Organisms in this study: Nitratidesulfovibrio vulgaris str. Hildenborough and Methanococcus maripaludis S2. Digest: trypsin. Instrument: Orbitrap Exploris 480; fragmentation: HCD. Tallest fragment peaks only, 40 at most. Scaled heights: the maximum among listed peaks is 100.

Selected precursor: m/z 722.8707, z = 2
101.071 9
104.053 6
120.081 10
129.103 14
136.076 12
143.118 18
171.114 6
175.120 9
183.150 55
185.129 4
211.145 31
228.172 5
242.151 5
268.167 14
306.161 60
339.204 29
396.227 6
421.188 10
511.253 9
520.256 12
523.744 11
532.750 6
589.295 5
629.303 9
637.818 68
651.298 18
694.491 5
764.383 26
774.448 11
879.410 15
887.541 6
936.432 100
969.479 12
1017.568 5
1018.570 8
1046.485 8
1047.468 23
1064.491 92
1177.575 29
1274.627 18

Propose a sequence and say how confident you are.
GLPLQGDLMVDMR
P(correct): 99%
Other contenders: none found

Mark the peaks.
{"101.071": "Imm-Q", "104.053": "Imm-M", "143.118": "a2+", "171.114": "b2+", "175.120": "y1+", "183.150": "int. LP-CO", "211.145": "int. LP", "242.151": "int. LQ", "268.167": "b3+", "306.161": "y2+", "339.204": "int. PLQ", "396.227": "int. PLQG", "421.188": "y3+", "511.253": "int. PLQGD", "520.256": "y4+", "523.744": "y9-H2O++", "532.750": "y9++", "589.295": "y10++", "629.303": "y11-NH3++", "637.818": "y11++", "651.298": "y5+", "764.383": "y6+", "879.410": "y7+", "936.432": "y8+", "1046.485": "y9-H2O+", "1047.468": "y9-NH3+", "1064.491": "y9+", "1177.575": "y10+", "1274.627": "y11+"}

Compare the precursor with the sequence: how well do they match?
Calculated m/z 722.8680 implies an error of +3.8 ppm.

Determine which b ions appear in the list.
b2 and b3.